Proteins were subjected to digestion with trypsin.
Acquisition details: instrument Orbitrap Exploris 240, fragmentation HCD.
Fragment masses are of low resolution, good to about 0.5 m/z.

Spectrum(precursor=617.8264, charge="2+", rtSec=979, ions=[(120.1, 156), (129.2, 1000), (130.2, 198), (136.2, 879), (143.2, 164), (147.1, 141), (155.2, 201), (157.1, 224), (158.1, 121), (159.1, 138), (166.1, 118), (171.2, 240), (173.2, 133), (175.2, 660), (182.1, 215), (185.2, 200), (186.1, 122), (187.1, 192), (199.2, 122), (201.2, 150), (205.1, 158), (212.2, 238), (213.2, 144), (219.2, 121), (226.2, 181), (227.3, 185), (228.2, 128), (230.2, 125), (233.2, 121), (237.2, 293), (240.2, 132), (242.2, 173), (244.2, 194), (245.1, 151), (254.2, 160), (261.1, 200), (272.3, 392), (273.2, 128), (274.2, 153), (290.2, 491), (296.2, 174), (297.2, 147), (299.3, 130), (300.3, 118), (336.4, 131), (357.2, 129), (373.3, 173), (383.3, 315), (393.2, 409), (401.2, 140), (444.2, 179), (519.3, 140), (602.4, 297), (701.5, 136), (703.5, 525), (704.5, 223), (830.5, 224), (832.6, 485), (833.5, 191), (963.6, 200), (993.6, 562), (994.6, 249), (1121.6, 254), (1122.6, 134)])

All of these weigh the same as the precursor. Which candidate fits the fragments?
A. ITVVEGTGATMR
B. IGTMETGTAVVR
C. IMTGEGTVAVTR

B
Looking at matched b and y ions, we get 2 for A, 11 for B and 5 for C.

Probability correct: 99%
Explained peaks: [(143.2, "a2"), (157.1, "y1-H2O"), (171.2, "b2"), (175.2, "y1"), (244.2, "a3"), (254.2, "b3-H2O"), (272.3, "b3"), (274.2, "y2"), (373.3, "y3"), (602.4, "y6"), (703.5, "y7"), (704.5, "y7 iso1"), (832.6, "y8"), (833.5, "y8 iso1"), (963.6, "y9"), (1121.6, "y11"), (1122.6, "y11 iso1")]